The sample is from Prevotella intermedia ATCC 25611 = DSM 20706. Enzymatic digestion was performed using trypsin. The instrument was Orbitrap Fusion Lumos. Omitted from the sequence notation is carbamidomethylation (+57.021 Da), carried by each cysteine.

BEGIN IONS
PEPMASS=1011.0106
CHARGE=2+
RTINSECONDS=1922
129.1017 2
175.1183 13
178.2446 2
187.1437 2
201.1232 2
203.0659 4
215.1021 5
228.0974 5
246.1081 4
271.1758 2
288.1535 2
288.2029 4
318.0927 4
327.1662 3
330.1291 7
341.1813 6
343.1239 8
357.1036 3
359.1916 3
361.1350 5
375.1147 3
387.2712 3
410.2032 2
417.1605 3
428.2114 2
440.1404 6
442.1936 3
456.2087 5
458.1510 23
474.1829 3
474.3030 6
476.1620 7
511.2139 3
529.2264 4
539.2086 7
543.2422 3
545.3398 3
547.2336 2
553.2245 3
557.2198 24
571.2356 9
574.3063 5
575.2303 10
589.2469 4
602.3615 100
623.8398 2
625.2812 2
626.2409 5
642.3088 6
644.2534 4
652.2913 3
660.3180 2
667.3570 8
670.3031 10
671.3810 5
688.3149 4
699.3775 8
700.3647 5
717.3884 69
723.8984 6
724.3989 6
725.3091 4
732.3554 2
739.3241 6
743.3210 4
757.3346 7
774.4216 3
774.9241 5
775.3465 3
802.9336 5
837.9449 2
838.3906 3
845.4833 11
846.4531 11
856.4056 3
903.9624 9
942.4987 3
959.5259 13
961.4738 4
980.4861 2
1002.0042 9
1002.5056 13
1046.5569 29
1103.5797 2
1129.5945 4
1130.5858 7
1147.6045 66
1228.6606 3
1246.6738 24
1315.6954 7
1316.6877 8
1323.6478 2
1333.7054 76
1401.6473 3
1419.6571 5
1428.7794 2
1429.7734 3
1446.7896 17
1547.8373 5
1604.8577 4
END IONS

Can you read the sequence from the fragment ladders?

The neutral mass of the precursor (m/z 1011.0106, 2+) is 2020.007 Da.

y-ion ladder, read starting at the C-terminus, from H2O plus a proton (19.018):
y1 175.1183: +156.1005 = R
y2 288.2029: +113.0846 = L/I
y3 387.2712: +99.0683 = V
y4 474.3030: +87.0318 = S
y5 545.3398: +71.0368 = A
y6 602.3615: +57.0217 = G
y7 717.3884: +115.0269 = tentatively D
y8 845.4833: +128.0949 = K
y9 959.5259: +114.0426 = N
y10 1046.5569: +87.0310 = S
y11 1147.6045: +101.0476 = T
y12 1246.6738: +99.0693 = V
y13 1333.7054: +87.0316 = S
y14 1446.7896: +113.0842 = L/I
y15 1547.8373: +101.0477 = T
y16 1604.8577: +57.0204 = G
From the end of the y ladder to the whole peptide (MH+): 416.16 = a gap (residues unknown)

Series: b; read from: N-terminus; start: a proton (1.007):
b2 215.1021: +214.0948 = a gap (could be D + V, in either order)
b3 330.1291: +115.0270 = D
b4 417.1605: +87.0314 = S
b5 474.1829: +57.0224 = G
b6 575.2303: +101.0474 = T
b7 688.3149: +113.0846 = L/I
b8 775.3465: +87.0316 = S
b? 1419.6571: +644.3106 = a gap (residues unknown)

From these steps alone: [gap 214.0948]DSGTLSVTSNK[gap 115.0269]GASVLR. L = Leu or Ile.

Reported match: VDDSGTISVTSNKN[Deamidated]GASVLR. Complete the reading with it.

The gap of 214.0948 is VD, calculated 214.095.
The gap of 115.0269 is N[Deamidated], calculated 115.027.
The peptide's calculated mass is 2020.007 Da.

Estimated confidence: 99%
Peaks accounted for: 175.1183: y1, 201.1232: int(IS), 203.0659: int(DS), 215.1021: b2, 228.0974: int(SGT-H2O), 246.1081: int(SGT), 271.1758: y2-NH3, 288.1535: int(SVT), 288.2029: y2, 318.0927: int(DDS), 330.1291: b3, 359.1916: int(SGTI), 361.1350: int(DSGT), 375.1147: int(DDSG), 387.2712: y3, 417.1605: b4, 474.1829: b5, 474.3030: y4, 545.3398: y5, 547.2336: a6, 557.2198: b6-H2O, 574.3063: y11^2, 575.2303: b6, 602.3615: y6, 623.8398: y12^2, 660.3180: a7, 667.3570: y13^2, 670.3031: b7-H2O, 688.3149: b7, 699.3775: y7-H2O, 700.3647: y7-NH3, 717.3884: y7, 723.8984: y14^2, 724.3989: y14^2 M+1, 757.3346: b8-H2O, 774.4216: y15^2, 774.9241: y15^2 M+1, 775.3465: b8, 802.9336: y16^2, 845.4833: y8, 846.4531: y17^2, 856.4056: b9-H2O, 903.9624: y18^2, 942.4987: y9-NH3, 959.5259: y9, 961.4738: y19^2, 1002.0042: prec-H2O^2, 1002.5056: prec-NH3^2, 1046.5569: y10, 1129.5945: y11-H2O, 1130.5858: y11-NH3, 1147.6045: y11, 1228.6606: y12-H2O, 1246.6738: y12, 1315.6954: y13-H2O, 1316.6877: y13-NH3, 1333.7054: y13, 1401.6473: b14-H2O, 1419.6571: b14, 1428.7794: y14-H2O, 1429.7734: y14-NH3, 1446.7896: y14, 1547.8373: y15, 1604.8577: y16